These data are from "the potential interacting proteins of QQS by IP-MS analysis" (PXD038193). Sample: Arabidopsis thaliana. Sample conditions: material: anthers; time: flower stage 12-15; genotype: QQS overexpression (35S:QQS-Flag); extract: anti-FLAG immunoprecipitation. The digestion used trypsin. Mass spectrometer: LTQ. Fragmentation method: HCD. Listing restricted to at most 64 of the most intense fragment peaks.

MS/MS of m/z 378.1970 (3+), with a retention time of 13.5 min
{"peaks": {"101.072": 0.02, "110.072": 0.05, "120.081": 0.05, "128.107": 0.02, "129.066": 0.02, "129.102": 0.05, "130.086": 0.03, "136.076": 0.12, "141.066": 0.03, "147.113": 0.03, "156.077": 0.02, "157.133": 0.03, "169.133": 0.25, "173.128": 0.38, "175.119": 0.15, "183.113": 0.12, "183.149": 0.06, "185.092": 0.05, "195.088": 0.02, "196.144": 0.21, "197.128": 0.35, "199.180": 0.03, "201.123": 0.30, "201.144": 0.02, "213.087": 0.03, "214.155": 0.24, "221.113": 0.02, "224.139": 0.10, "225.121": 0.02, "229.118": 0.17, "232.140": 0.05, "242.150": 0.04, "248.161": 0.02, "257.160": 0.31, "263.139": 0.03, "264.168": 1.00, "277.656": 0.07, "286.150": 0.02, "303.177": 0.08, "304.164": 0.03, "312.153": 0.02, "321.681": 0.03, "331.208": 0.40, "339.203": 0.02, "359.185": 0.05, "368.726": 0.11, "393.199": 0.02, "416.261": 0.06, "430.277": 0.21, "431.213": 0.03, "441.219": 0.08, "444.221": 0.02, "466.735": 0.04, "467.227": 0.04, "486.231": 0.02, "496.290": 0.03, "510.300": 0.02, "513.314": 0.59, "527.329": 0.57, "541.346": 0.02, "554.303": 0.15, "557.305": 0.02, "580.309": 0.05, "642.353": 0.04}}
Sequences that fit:
#1 SIASGHLYER - 0.90
Mods: none
Molecular formula: C49H77N15O16
Calculated mass: 1131.5673 Da
Precursor error: +1.7 ppm
Share of listed intensity explained: 19%
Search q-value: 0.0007
Peptide ends: one end was not made by the enzyme
Order not fixed by the main ion series: S1-I2, S4-G5
Fragment ions: y(1) 175.119; y(2) 304.164; y(3) 467.227; y(4) 580.309; y(5)^2+ 359.185; y(7)^2+ 431.213; y(8)^2+ 466.735; b(2) 201.123; y(2)-H2O 286.150; b(2)-H2O 183.113; a(2) 173.128; imm H 110.072; imm Y 136.076